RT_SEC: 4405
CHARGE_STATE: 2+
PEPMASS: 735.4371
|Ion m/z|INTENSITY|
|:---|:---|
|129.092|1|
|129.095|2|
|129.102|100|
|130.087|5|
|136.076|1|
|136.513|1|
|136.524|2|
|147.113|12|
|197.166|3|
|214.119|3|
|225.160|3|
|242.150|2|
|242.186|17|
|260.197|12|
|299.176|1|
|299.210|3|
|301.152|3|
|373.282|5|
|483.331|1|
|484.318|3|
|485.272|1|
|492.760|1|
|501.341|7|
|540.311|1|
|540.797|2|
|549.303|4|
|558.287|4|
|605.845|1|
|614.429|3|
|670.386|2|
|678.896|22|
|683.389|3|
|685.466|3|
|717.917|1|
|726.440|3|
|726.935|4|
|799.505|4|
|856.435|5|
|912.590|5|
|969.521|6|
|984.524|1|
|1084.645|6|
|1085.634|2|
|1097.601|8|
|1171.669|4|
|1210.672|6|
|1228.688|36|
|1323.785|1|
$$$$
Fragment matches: 129.102 [y1-H2O], 130.087 [y1-NH3], 147.113 [y1], 225.160 [b2-NH3], 242.150 [IQ internal], 242.186 [b2], 260.197 [y2], 299.210 [b3], 373.282 [y3], 483.331 [y4-H2O], 484.318 [y4-NH3], 485.272 [b10 2+], 501.341 [y4], 540.797 [b11-NH3 2+], 549.303 [b11 2+], 558.287 [b6], 605.845 [b12 2+], 614.429 [y5], 670.386 [y13-NH3 2+], 678.896 [y13 2+], 685.466 [y6], 726.440 [p-H2O 2+], 726.935 [p-NH3 2+], 799.505 [y7], 912.590 [y8], 969.521 [b10], 1084.645 [y10], 1097.601 [b11], 1171.669 [y11], 1210.672 [b12], 1228.688 [y12], 1323.785 [b13]
Putative peptide: LKGSGDLNAIQIIK, probability 99%
Elemental formula: C65H116N18O20
Calculated monoisotopic mass: 1468.8613 Da
Matched intensity: 90%
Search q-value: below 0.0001
Residues whose order the peaks leave open: G5-D6

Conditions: The sample is from Nematostella vectensis. Digested with trypsin. Instrument: Q Exactive (fragmentation by HCD).